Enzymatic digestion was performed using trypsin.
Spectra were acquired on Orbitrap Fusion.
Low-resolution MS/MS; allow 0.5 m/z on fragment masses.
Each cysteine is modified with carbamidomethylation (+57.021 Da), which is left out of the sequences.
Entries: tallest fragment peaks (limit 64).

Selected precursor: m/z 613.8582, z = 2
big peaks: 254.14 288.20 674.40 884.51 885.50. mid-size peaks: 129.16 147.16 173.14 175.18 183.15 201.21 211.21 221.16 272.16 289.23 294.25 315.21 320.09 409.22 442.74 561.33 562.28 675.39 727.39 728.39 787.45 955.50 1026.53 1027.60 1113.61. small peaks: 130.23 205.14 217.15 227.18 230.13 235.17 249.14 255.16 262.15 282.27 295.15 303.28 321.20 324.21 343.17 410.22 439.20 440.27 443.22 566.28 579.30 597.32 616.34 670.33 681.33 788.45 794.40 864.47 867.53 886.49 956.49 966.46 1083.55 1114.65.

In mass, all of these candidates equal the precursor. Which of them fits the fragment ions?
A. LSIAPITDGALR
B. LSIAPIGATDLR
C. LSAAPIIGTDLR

C fits best. Per candidate, the matched b and y ions number 5 for A, 5 for B and 14 for C.

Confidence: near certain, 99%
Assigned peaks: y1 = 175.18, y2 = 288.20, y5 = 561.33, y6 = 674.40, y7 = 787.45, y8 = 884.51, y8 2+ = 442.74, y9 = 955.50, y10 = 1026.53, y11 = 1113.61, b2 = 201.21, b3 = 272.16, b4 = 343.17, b5 = 440.27, y8-NH3 = 867.53, b2-H2O = 183.15, b3-H2O = 254.14, a2 = 173.14, a4 = 315.21, y5 iso1 = 562.28, y6 iso1 = 675.39, y7 iso1 = 788.45, y8 iso1 = 885.50, y9 iso1 = 956.49, y10 iso1 = 1027.60, y11 iso1 = 1114.65